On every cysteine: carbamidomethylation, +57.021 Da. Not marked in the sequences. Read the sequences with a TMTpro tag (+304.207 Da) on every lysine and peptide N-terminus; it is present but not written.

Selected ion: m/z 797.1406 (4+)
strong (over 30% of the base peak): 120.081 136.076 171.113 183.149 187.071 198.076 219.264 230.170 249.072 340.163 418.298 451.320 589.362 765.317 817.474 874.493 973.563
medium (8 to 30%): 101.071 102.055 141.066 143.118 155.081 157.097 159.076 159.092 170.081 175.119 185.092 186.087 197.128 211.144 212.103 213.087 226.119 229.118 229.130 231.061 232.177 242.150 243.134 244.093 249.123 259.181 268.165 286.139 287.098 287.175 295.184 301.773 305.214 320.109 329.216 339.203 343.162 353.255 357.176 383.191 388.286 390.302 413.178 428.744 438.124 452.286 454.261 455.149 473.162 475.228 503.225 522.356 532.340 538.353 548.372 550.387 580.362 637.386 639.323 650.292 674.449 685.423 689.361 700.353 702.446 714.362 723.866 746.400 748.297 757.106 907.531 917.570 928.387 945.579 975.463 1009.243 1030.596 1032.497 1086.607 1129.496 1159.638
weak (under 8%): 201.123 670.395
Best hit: INGLDGVGEGNDLYPGGQYFDPLGLADD
Match probability: 90%
PTMs: only the fixed ones | Theoretical neutral mass: 3184.5161 Da | Matched intensity: 44% | Cleavages seen: 11 of 27 | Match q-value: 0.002 | From protein: Chlorophyll a-b binding protein 3, chloroplastic (LHCB3, Q9S7M0) | Location: 175-202 | Organism: Arabidopsis thaliana | Precursor neutral mass: 3184.533 Da | Residues the ladder does not order: G8-E9, G10-D21, P22-L25
Peak identities:
249.072,y2
320.109,y3
700.353,y7
418.298,b1
532.340,b2
589.362,b3
702.446,b4
817.474,b5
874.493,b6
973.563,b7
1159.638,b9
231.061,y2-18
685.423,b4-17
390.302,a1
674.449,a4
212.103,int(PGG)
242.150,int(GLA)
244.093,int(GEG)
268.165,int(PLG)
286.139,int(GLD)
287.098,int(GND)
340.163,int(PGGQ)
343.162,int(NDL)
357.176,int(GLAD)
383.191,int(DPLG)
452.286,int(PLGLA)
503.225,int(PGGQY)
650.292,int(PGGQYF)
101.071,Imm-Q
102.055,Imm-E
120.081,Imm-F
136.076,Imm-Y
305.214,whole tag

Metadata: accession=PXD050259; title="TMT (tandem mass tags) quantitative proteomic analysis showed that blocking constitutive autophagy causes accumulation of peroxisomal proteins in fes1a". Biological source: Arabidopsis thaliana. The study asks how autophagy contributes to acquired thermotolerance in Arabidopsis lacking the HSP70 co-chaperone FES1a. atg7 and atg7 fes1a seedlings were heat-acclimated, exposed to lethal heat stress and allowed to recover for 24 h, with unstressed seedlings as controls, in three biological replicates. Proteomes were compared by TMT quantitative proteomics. Experimental condition: material: seedlings; medium: MS solid medium. The proteins underwent trypsin digestion. MS/MS on Q Exactive HF, fragmentation by HCD.